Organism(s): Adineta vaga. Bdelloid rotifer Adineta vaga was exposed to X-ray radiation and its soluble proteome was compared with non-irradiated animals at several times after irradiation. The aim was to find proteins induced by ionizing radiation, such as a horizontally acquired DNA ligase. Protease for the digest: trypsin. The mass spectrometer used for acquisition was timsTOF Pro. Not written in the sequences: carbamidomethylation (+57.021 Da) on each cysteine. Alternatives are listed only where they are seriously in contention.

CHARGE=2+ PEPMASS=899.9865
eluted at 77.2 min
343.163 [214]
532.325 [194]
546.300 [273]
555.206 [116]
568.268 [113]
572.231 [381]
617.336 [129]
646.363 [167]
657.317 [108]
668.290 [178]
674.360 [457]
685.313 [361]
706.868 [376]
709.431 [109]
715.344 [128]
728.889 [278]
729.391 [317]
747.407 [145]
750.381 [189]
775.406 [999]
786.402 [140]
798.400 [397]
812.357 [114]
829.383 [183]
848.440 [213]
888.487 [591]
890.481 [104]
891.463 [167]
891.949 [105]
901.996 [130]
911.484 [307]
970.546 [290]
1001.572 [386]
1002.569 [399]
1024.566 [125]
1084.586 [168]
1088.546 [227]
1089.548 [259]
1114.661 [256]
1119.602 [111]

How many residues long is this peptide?
Length: 18 residues.

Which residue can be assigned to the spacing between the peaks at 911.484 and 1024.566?
Subtraction gives 113.082, which matches the residue mass of leucine or isoleucine (L/I) (113.084).

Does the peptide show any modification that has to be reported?
No reportable modification.

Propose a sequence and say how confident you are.
NVENDIILITGAGSGLGR [99%]

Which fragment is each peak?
{"343.163": "b3", "546.300": "y6", "555.206": "b5-NH3", "572.231": "b5", "617.336": "y7", "657.317": "a6", "668.290": "b6-NH3", "674.360": "y8", "685.313": "b6", "775.406": "y9", "798.400": "b7", "888.487": "y10", "891.463": "p-NH3++", "911.484": "b8", "1001.572": "y11", "1002.569": "y11 isotope", "1024.566": "b9", "1114.661": "y12"}

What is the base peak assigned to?
Assignment for m/z 775.406: y9, i.e. the last 9 residues (TGAGSGLGR), charge 1+.

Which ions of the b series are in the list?
b3, b5, b6, b7, b8 and b9.